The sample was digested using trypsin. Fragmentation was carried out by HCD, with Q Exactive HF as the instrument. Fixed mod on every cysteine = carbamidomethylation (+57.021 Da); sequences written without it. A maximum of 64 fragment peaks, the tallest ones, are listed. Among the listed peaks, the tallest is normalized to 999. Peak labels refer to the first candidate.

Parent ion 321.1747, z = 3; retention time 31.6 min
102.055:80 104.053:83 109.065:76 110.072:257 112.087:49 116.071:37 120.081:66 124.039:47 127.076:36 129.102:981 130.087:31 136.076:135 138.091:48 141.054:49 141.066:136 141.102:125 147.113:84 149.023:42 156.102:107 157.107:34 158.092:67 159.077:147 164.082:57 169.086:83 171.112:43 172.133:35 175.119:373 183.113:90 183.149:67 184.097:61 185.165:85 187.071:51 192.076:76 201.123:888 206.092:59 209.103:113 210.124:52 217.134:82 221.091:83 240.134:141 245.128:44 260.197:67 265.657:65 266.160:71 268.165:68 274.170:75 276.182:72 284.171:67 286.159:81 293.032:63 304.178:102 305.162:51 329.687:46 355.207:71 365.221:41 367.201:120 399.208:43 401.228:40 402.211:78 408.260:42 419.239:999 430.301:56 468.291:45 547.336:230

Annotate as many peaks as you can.
* 175.12 = y1+
* 419.24 = y3+
* 210.12 = y3++
* 547.34 = y4+
* 274.17 = y4++
* 367.20 = y6++
* 157.11 = y1-H2O+
* 158.09 = y1-NH3+
* 304.18 = y2-H2O+
* 305.16 = y2-NH3+
* 401.23 = y3-H2O+
* 402.21 = y3-NH3+
* 265.66 = y4-NH3++
* 329.69 = y5-H2O++
* 201.12 = a2+
* 102.06 = E immonium
* 112.09 = R-NH3 immonium
* 120.08 = F immonium

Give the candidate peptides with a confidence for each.
1) DLGEKPFR (0.90)

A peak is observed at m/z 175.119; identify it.
The peak at m/z 175.119 belongs to y1+, i.e. the last residue (R), charge 1+.

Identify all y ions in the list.
y1, y3, y4 and y6.